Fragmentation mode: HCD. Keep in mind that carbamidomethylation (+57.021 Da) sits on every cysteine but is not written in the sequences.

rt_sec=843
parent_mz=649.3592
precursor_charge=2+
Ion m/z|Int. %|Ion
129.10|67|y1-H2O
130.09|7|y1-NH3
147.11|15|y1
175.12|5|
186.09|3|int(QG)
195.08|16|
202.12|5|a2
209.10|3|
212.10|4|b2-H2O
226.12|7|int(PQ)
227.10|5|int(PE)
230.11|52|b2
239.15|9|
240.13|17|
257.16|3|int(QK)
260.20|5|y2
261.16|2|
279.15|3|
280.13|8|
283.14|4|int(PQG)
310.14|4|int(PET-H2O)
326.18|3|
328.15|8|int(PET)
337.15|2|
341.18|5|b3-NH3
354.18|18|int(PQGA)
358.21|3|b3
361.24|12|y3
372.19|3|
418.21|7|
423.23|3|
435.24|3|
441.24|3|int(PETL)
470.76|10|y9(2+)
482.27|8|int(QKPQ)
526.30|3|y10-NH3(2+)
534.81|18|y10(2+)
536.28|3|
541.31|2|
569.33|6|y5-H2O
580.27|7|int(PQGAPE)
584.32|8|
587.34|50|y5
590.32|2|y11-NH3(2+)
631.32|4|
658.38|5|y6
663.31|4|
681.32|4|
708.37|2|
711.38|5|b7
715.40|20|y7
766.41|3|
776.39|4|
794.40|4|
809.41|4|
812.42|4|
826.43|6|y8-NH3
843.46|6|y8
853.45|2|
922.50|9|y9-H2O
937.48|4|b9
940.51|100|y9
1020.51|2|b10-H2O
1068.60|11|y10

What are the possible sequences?
TQKPQGAPETLK
How sure: high
Runners-up: nothing close

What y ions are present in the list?
y1, y2, y3, y5, y6, y7, y8, y9 and y10.

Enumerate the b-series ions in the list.
b2, b3, b7 and b9.